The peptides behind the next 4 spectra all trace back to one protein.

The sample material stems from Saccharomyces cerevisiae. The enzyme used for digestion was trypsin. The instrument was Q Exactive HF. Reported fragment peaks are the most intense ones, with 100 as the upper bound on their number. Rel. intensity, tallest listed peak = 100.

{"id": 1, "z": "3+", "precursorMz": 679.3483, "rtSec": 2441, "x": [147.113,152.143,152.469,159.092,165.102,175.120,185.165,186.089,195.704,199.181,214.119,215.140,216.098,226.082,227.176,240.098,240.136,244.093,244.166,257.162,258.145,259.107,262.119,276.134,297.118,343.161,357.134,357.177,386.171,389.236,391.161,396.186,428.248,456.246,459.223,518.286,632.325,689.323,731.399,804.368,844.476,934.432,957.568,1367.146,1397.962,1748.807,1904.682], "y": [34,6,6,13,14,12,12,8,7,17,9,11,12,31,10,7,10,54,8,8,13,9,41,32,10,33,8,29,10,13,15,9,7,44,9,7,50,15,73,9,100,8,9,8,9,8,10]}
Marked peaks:
ion	m/z
y1 +K	147.113
y3 +IE	389.236
y4 +E	518.286
y5 +N	632.325
y6 +V	731.399
y7 +L	844.476
y8 +I	957.568
b2 +FQ	276.134
b6	689.323
y2-H2O	258.145
b2-NH3	259.107
int QG	186.089
int IL-CO	199.181
int VN	214.119
int NE-CO	216.098
int NE-H2O	226.082
int IL	227.176
int NE	244.093
int FN	262.119
int VNE	343.161
int NEI	357.177
int FNE	391.161
int LVNE	456.246
Possible peptides:
1. FQEQGVFNEILVNEIEK	99%

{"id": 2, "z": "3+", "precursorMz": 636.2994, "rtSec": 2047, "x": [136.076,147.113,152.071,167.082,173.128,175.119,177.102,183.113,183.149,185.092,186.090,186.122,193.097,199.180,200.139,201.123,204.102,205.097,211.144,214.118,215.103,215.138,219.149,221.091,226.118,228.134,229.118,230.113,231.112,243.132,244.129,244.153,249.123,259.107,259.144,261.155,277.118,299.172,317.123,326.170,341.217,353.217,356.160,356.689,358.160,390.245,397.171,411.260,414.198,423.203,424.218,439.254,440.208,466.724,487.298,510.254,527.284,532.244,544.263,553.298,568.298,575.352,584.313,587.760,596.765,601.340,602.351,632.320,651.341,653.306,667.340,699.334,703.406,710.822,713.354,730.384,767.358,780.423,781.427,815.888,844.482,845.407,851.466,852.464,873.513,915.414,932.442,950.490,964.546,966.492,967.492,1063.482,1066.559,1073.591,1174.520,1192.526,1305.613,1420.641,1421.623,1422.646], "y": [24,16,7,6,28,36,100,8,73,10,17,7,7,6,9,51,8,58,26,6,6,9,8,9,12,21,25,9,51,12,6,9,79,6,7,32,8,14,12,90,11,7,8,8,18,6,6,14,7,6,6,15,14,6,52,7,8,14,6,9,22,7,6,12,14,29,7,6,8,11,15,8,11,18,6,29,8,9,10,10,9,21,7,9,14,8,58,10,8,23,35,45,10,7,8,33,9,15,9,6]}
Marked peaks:
ion	m/z
y1 +R	175.119
y3 +SK	390.245
y4 +P	487.298
y4^2	244.153
y5 +N	601.340
y6 +E	730.384
y7 +D	845.407
y7^2	423.203
y8 +S	932.442
y8^2	466.724
y9 +M	1063.482
y9^2	532.244
y10 +E	1192.526
y10^2	596.765
y11 +I	1305.613
y11^2	653.306
y12 +D	1420.641
y12^2	710.822
y13^2 +L	767.358
y14^2 +P	815.888
y14^3	544.263
b2 +EF	277.118
y5-NH3	584.313
y6-NH3	713.354
y6-H2O^2	356.689
y8-NH3	915.414
y10-H2O	1174.520
y10-H2O^2	587.760
b2-H2O	259.107
b3-H2O	356.160
a2	249.123
int PLD	326.170
int DIE	358.160
int PLDI	439.254
int PLDIE	568.298
int PLDIEM	699.334
Possible peptides:
1. EFPLDIEMSDENPSKR	99%

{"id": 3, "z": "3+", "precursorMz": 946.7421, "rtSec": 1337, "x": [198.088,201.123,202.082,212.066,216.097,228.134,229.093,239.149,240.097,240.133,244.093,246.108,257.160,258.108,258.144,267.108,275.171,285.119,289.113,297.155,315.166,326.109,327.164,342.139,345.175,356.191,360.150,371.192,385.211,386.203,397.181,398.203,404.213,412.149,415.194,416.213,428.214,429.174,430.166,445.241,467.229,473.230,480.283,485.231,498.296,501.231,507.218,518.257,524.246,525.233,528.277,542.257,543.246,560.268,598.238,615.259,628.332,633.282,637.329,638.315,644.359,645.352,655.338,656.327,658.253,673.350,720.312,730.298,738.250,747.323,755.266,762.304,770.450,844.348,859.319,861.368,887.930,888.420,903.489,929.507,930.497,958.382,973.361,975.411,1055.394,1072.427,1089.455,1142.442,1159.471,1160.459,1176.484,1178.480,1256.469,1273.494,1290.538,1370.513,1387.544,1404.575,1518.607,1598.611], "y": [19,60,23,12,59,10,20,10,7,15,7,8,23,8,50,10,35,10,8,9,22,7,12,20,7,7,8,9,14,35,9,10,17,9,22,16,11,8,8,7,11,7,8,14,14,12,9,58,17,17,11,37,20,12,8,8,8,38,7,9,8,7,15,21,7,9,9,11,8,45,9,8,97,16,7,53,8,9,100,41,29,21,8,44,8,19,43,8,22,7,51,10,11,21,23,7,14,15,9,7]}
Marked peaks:
ion	m/z
y2 +QK	275.171
y3 +E	404.213
y4 +N	518.257
y5 +D	633.282
y6 +N	747.323
y7 +N	861.368
y8 +N	975.411
y9 +N	1089.455
y10 +S	1176.484
y11 +N	1290.538
y12 +N	1404.575
y13 +N	1518.607
b2 +SL	201.123
b3 +N	315.166
b4 +T	416.213
b6 +SG	560.268
b7 +I	673.350
y2-H2O	257.160
y2-NH3	258.144
y3-H2O	386.203
y4-NH3	501.231
y6-NH3	730.298
y7-NH3	844.348
y8-NH3	958.382
y9-NH3	1072.427
y11-NH3	1273.494
y12-NH3	1387.544
b3-H2O	297.155
b4-H2O	398.203
b5-H2O	485.231
b6-H2O	542.257
b7-H2O	655.338
b7-NH3	656.327
a7	645.352
int NT-H2O	198.088
int SN	202.082
int NT	216.097
int LN	228.134
int NN	229.093
int EQ-H2O	240.097
int NE	244.093
int TSG	246.108
int EQ	258.108
int SNS	289.113
int SGIS	345.175
int NTSG	360.150
int NNNS	430.166
Possible peptides:
1. SLNTSGISNSSGTNNNNSNNNNDNEQK	99%

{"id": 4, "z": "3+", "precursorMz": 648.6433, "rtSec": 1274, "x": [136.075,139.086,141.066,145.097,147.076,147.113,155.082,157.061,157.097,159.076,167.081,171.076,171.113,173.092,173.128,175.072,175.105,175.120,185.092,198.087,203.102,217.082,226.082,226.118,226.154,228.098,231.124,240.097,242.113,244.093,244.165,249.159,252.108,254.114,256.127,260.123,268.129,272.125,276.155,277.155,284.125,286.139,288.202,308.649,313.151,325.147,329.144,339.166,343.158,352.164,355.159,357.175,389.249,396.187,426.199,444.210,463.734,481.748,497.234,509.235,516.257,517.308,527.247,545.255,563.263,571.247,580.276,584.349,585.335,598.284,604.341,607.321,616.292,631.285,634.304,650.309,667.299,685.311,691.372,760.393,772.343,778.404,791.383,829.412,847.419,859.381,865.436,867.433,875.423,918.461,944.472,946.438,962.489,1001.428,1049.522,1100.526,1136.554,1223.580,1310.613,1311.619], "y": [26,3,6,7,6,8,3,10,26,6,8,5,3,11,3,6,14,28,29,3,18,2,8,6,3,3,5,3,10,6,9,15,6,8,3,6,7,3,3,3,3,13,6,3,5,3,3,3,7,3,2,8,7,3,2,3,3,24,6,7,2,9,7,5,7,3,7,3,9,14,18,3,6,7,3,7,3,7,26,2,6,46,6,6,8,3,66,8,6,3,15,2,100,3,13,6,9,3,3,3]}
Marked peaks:
ion	m/z
y1 +R	175.120
y2 +I	288.202
y3 +T	389.249
y4 +Q	517.308
y5 +S	604.341
y6 +S	691.372
y7 +S	778.404
y8 +S	865.436
y9 +P	962.489
y9^2	481.748
y10 +S	1049.522
y11 +S	1136.554
y12 +S	1223.580
y13 +S	1310.613
b2 +TT	203.102
b6	563.263
b7 +A	634.304
y7-H2O	760.393
y8-H2O	847.419
y9-H2O	944.472
y10-H2O^2	516.257
b2-H2O	185.092
b3-H2O	286.139
b4-H2O	357.175
b5-H2O	444.210
b6-H2O	545.255
b7-H2O	616.292
a2	175.105
a3	276.155
int AS-H2O	141.066
int TA-CO	145.097
int SS-CO	147.076
int TA-H2O	155.082
int SS-H2O	157.061
int AS	159.076
int TA	173.092
int SS	175.072
int TAS-H2O	242.113
int SSP-H2O	254.114
int TAS	260.123
int SSP	272.125
y13 13C	1311.619
Possible peptides:
1. TTTASTASSSSPSSSSQTIR	99%

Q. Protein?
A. GTPase-activating protein BEM2/IPL2 (BEM2, P39960).